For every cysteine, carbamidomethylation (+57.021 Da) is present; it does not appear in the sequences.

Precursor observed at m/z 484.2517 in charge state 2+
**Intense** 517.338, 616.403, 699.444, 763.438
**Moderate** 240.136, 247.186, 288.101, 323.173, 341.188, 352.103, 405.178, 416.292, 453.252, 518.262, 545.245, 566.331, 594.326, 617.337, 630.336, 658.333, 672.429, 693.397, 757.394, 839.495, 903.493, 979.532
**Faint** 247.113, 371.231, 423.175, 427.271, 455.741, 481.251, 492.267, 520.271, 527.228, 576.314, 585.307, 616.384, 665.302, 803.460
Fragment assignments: 416.292 y4 | 517.338 y5 +T | 616.403 y6 +V | 763.438 y7 +M(+15.99) | 455.741 y8 2+ +M(+15.99) | 352.103 b3 +GM(+15.99)M(+15.99) | 699.444 y7-CH4SO | 288.101 b3-CH4SO | 757.394 b8-CH4SO | 371.231 internal VTGI
Match: GM(+15.99)M(+15.99)VTGIVK
P(correct): 99%
PTMs: oxidation on M2 and oxidation on M3; Chemical formula: C40H74N10O13S2; Calculated mass: 966.4878 Da; Cleavages seen: 5 of 8; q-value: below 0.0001; Source protein: Uncharacterized membrane protein C16E9.09c (SPBC16E9.09c, O14324); Observed mass: 966.489 Da

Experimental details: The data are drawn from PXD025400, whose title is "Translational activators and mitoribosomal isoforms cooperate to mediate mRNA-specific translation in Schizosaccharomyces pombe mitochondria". The sample under study is from Schizosaccharomyces pombe 927. The sample: material: mitochondria; extract: anti-cMyc immunoprecipitate. Cleavage enzyme: trypsin. MS/MS acquired on timsTOF Pro.